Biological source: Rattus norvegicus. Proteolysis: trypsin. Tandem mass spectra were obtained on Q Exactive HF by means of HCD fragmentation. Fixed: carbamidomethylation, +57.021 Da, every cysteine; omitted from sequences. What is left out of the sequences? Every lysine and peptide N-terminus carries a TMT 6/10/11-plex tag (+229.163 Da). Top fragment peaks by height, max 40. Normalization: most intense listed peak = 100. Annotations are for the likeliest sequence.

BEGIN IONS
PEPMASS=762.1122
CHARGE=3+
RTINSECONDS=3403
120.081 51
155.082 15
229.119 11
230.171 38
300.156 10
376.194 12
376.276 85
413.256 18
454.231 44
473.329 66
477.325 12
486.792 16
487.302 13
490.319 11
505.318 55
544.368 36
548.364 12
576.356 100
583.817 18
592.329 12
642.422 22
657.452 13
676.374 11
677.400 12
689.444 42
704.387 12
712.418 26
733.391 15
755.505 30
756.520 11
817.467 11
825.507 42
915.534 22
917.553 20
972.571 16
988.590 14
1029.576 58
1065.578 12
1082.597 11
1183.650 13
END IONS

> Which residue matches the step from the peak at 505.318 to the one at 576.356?
Gap: 71.038 | Match: alanine (A) | Residue mass: 71.037

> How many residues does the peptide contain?
Its length is 16 residues.

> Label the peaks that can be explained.
y1 +K at 376.276; y2 +E at 505.318; y3 +A at 576.356; y4 +I at 689.444; y6 +DL at 917.553; y7 +A at 988.590; b3 +WLL at 642.422; b4 +L at 755.505; b5 +C at 915.534; b6 +N at 1029.576; b8 +PG at 1183.650; PG internal at 155.082; DL internal at 229.119; LAD internal at 300.156; PGLAD internal at 454.231; intact tag at 230.171

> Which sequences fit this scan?
WLLLCNPGLADLIAEK
Match confidence: high, 99%